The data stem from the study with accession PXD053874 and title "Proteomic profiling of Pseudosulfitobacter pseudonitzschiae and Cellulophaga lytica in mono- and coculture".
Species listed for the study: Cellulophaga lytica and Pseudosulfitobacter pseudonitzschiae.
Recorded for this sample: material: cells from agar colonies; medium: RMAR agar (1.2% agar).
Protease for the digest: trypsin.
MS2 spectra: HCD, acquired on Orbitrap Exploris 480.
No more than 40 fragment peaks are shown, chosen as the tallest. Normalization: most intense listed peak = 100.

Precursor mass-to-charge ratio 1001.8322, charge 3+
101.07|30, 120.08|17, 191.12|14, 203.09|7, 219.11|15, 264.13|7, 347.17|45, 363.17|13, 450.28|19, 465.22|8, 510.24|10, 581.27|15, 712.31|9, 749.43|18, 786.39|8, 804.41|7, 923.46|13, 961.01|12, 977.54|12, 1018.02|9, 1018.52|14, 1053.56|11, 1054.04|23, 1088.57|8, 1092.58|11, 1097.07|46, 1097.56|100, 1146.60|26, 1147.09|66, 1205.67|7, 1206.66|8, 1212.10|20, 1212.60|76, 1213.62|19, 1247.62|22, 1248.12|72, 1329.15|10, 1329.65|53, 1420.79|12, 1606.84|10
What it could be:
1. FAQYAMVSADEAIADSKLDLDALDKFR [confident]
Precursor error: +1.7 ppm | From protein: 3-oxoacyl-[acyl-carrier-protein] synthase 2 (Celly_1253, F0RGQ2) | Protein's organism: Cellulophaga lytica | Order not shown by the fragments: F1-A2, D10-I13, A14-D15, S16-K17, L20-D21, A22-D24, K25-R27
Fragment annotation: 101.07 Imm-Q | 120.08 Imm-F | 191.12 a2 | 219.11 b2 | 347.17 b3 | 363.17 int(AQY) | 450.28 y3 | 465.22 int(YAMV) | 510.24 b4 | 581.27 b5 | 712.31 b6 | 749.43 y6 | 977.54 y8 | 1018.02 y18 2+ | 1018.52 y18 2+ isotope | 1053.56 y19 2+ | 1092.58 y9 | 1097.07 y20 2+ | 1146.60 y21 2+ | 1147.09 y21 2+ isotope | 1205.67 y10 | 1212.10 y22 2+ | 1247.62 y23 2+ | 1329.15 y24 2+ | 1420.79 y12 | 1606.84 y14